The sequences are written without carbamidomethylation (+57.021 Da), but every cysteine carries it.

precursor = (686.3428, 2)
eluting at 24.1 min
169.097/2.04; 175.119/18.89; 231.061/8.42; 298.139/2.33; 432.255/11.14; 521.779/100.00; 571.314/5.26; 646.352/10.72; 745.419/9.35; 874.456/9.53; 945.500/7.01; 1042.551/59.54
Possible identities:
#1 DDVPAEVVDKER | 99%
Modified residues: none | Molecular formula: C57H94N16O23 | Calculated monoisotopic mass: 1370.6678 Da | Mass error: +2.4 ppm | Backbone bonds with an ion: 8 of 11 | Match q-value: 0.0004
Fragment annotation: 169.097 = internal PA, 175.119 = y1+, 231.061 = b2+, 298.139 = internal PAE, 432.255 = y3+, 521.779 = y9++, 571.314 = y10++, 646.352 = y5+, 745.419 = y6+, 874.456 = y7+, 945.500 = y8+, 1042.551 = y9+

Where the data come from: Conditions of this sample: organism: Homo sapiens; material: dental calculus (ancient). Digestion: trypsin. Analysis was carried out on Q Exactive HF.